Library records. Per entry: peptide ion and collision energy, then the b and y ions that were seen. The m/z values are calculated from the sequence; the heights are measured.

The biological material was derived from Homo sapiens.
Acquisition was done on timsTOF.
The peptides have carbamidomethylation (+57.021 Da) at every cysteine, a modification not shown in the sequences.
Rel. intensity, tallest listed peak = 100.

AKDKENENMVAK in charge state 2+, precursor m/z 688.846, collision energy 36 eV
562.3018 [100] [y5]
572.3038 [44] [b5]
691.3444 [31] [y6]
805.3873 [46] [y7]
815.3893 [25] [b7]
929.4323 [31] [b8]
934.4299 [31] [y8]
1062.5248 [30] [y9]
1159.5411 [39] [b10]
1177.5518 [27] [y10]

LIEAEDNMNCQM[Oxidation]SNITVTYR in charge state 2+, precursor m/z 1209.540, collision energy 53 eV
338.1823 [51] [y2]
427.2551 [70] [b4]
439.2299 [100] [y3]
538.2984 [52] [y4]
639.3461 [43] [y5]
752.4301 [77] [y6]
785.3676 [84] [b7]
916.4081 [72] [b8]
1228.5990 [62] [y10]
1388.6296 [35] [y11]

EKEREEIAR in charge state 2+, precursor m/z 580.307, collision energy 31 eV
488.2827 [56] [y4]
617.3253 [100] [y5]
672.3311 [86] [b5]
773.4265 [43] [y6]
801.3737 [81] [b6]
914.4578 [35] [b7]

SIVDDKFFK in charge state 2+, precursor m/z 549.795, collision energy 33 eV
294.1812 [54] [y2]
415.2187 [62] [b4]
441.2496 [41] [y3]
569.3446 [44] [y4]
684.3715 [43] [y5]
799.3985 [70] [y6]
805.4091 [37] [b7]
898.4669 [100] [y7]

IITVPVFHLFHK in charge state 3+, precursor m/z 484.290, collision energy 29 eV
512.7900 [100] [y8²⁺]
544.3242 [37] [y4]
681.3831 [38] [y5]
828.4515 [8] [y6]
927.5200 [34] [y7]
1024.5728 [47] [y8]

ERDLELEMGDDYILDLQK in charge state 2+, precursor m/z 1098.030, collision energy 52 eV
388.2554 [82] [y3]
401.1779 [43] [b3]
503.2824 [46] [y4]
514.2620 [41] [b4]
756.3887 [37] [b6]
885.4312 [47] [b7]
1016.4717 [100] [b8]
1073.4932 [27] [b9]
1188.5201 [17] [b10]
1303.5471 [12] [b11]
1439.6722 [34] [y12]
1466.6104 [8] [b12]
1579.6945 [43] [b13]

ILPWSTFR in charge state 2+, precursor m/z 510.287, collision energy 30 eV
322.1874 [31] [y2]
423.2350 [28] [y3]
510.2671 [61] [y4]
696.3464 [100] [y5]
793.3992 [64] [y6]
906.4832 [17] [y7]

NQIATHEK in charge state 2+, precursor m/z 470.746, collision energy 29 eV
276.1554 [19] [y2]
413.2143 [14] [y3]
514.2620 [22] [y4]
585.2991 [100] [y5]
698.3832 [36] [y6]
794.3792 [2] [b7]
826.4418 [3] [y7]

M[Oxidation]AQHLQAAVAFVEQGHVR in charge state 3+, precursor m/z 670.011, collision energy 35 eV
274.1874 [66] [y2]
347.1384 [25] [b3]
363.1736 [29] [b6²⁺]
398.6922 [48] [b7²⁺]
411.2463 [57] [y3]
434.2107 [55] [b8²⁺]
468.2677 [45] [y4]
483.7449 [100] [b9²⁺]
484.1973 [48] [b4]
519.2635 [65] [b10²⁺]
521.7751 [36] [y9²⁺]
571.3093 [57] [y10²⁺]
596.3263 [25] [y5]
597.2814 [61] [b5]
642.3319 [19] [b12²⁺]
725.3399 [13] [b6]
725.3689 [29] [y6]
796.3770 [36] [b7]
799.3932 [60] [b15²⁺]
824.4373 [38] [y7]
867.4141 [40] [b8]
895.4764 [60] [y16²⁺]
966.4825 [28] [b9]
971.5057 [42] [y8]
1037.5197 [27] [b10]
1042.5428 [30] [y9]
1141.6113 [13] [y10]
1184.5881 [40] [b11]